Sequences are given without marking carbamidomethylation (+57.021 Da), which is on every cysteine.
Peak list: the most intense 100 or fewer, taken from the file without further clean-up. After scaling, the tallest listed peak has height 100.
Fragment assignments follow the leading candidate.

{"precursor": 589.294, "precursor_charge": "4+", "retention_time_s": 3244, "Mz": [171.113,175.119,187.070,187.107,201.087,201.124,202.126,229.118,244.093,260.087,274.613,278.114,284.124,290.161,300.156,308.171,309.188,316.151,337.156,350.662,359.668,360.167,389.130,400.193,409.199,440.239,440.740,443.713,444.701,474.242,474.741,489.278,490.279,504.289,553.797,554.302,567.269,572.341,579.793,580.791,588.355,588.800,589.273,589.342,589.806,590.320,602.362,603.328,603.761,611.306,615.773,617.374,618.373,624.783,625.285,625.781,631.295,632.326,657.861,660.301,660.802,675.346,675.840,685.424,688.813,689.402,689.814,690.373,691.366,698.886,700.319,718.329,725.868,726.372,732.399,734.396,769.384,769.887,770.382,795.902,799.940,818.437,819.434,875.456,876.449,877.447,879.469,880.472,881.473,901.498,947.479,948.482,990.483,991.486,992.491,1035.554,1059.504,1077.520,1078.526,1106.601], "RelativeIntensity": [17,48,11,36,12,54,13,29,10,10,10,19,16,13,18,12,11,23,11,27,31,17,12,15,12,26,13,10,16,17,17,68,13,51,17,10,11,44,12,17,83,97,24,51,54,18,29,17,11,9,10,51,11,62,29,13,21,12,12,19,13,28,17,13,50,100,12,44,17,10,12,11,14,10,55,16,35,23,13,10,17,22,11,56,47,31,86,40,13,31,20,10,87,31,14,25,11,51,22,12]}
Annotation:
y(1)+ +R 175.119
y(4)+ +SNK 504.289
y(5)+ +I 617.374
y(5)++ 309.188
y(6)+ +D 732.399
y(7)+ +F 879.469
y(7)++ 440.239
y(9)+ +GV 1035.554
y(10)+ +A 1106.601
y(10)++ 553.797
y(11)++ +D 611.306
y(13)++ +GA 675.346
y(14)++ +T 725.868
y(15)++ +S 769.384
b(2)+ +GI 171.113
b(3)+ +H 308.171
b(6)+ +GEH 631.295
b(6)++ 316.151
b(7)+ +S 718.329
b(7)++ 359.668
b(8)++ +V 409.199
b(12)++ 567.269
b(13)++ +D 624.783
b(14)++ +A 660.301
b(15)++ +G 688.813
b(3)-H2O+ 290.161
b(7)-H2O+ 700.319
b(7)-H2O++ 350.662
b(8)-H2O++ 400.193
b(9)-H2O++ 443.713
b(13)-H2O++ 615.773
int GE 187.070
int SV 187.107
int IS 201.124
int DI 229.118
int GAD 244.093
int IS 13C 202.126
b(7)++ 13C 360.167
y(7)++ 13C 440.740
y(10)++ 13C 554.302
y(5)+ 13C 618.373
b(13)++ 13C 625.285
b(14)++ 13C 660.802
y(14)++ 13C 726.372
y(15)++ 13C 769.887
y(15)++ 13C2 770.382
y(7)+ 13C 880.472
y(7)+ 13C2 881.473
ID: GIHGEHSVSTGADAGVFDISNKR
Posterior probability: 0.99
Other candidates: n/a
Modified residues: none; Formula: C99H156N32O35; Theoretical neutral mass: 2353.1411 Da; Bonds covered: 16 of 22; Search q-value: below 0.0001; Measured neutral mass: 2353.147 Da

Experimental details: Source species: Nematostella vectensis. The proteins underwent trypsin digestion. The fragmentation method was HCD, and the measurements were made on Q Exactive.